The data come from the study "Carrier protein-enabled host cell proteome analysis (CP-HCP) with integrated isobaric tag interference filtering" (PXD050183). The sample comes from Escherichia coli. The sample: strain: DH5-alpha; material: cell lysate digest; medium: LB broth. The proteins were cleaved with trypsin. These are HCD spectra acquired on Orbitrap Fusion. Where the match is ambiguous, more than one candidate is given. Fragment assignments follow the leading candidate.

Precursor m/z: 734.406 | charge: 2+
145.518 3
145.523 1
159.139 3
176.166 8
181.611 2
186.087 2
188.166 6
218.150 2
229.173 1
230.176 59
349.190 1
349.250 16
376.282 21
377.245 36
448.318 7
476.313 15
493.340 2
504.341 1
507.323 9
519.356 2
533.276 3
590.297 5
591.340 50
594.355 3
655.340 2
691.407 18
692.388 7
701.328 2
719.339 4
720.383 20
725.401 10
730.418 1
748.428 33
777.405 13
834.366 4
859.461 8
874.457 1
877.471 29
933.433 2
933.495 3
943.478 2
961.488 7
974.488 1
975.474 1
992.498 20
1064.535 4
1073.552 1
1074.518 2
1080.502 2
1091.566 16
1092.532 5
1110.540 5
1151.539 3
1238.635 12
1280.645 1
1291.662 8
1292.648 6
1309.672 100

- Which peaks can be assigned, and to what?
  [(376.282, "y1 +K[TMT6plex]"), (507.323, "y2 +M"), (594.355, "y3 +S"), (691.407, "y4 +P"), (748.428, "y5 +G"), (877.471, "y6 +E"), (992.498, "y7 +D"), (1091.566, "y8 +V"), (377.245, "b1 +[TMT6plex]-F"), (476.313, "b2 +V"), (591.340, "b3 +D"), (720.383, "b4 +E"), (777.405, "b5 +G"), (874.457, "b6 +P"), (961.488, "b7 +S"), (1092.532, "b8 +M"), (730.418, "y5-H2O"), (859.461, "y6-H2O"), (974.488, "y7-H2O"), (975.474, "y7-NH3"), (1073.552, "y8-H2O"), (943.478, "b7-H2O"), (1074.518, "b8-H2O"), (349.250, "a1"), (448.318, "a2"), (692.388, "a4"), (933.495, "a7"), (1064.535, "a8"), (725.401, "parent-H2O++")]

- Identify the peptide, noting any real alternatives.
  [TMT6plex]-FVDEGPSMK[TMT6plex] (confidence 0.99)

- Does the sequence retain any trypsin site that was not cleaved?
  Missed sites: 0.